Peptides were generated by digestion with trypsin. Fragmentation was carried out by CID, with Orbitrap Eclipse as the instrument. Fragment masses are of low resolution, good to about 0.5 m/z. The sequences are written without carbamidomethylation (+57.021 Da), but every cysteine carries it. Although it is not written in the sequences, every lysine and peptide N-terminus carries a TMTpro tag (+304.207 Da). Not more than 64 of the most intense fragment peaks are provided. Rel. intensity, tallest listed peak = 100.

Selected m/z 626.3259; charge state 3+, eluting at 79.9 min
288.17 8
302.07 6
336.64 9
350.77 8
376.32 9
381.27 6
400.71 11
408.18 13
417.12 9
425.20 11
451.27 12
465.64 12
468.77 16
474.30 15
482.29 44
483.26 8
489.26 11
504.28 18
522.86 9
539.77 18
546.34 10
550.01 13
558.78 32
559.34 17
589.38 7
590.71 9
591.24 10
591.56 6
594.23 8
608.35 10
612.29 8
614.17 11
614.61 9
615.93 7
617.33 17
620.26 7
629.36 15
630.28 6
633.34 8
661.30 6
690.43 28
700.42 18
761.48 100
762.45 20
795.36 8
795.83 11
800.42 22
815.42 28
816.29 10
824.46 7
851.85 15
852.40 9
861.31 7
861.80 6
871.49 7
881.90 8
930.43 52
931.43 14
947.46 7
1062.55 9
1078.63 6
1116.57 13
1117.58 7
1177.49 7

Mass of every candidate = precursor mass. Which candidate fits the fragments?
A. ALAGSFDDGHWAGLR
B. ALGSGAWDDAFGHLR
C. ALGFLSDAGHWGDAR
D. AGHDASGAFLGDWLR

B
b and y ion matches: 7 for A, 24 for B, 5 for C and 9 for D.

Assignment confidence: 0.99
What each peak is: {"y2": 288.17, "y6++": 350.77, "b1": 376.32, "b6++": 381.27, "y7++": 408.18, "y3": 425.20, "b7++": 474.30, "y4": 482.29, "y4 13C": 483.26, "b2": 489.26, "b8-H2O++": 522.86, "b3": 546.34, "y9++": 558.78, "b9++": 589.38, "y10++": 594.23, "y5-NH3": 612.29, "b10-H2O++": 615.93, "y5": 629.36, "y5 13C": 630.28, "b4": 633.34, "b5": 690.43, "y6": 700.42, "b6": 761.48, "b6 13C": 762.45, "b13++": 795.36, "y7": 815.42, "y7 13C": 816.29, "b14++": 851.85, "y8": 930.43, "y8 13C": 931.43, "b7": 947.46, "b8": 1062.55, "y9": 1116.57, "y9 13C": 1117.58, "b9": 1177.49}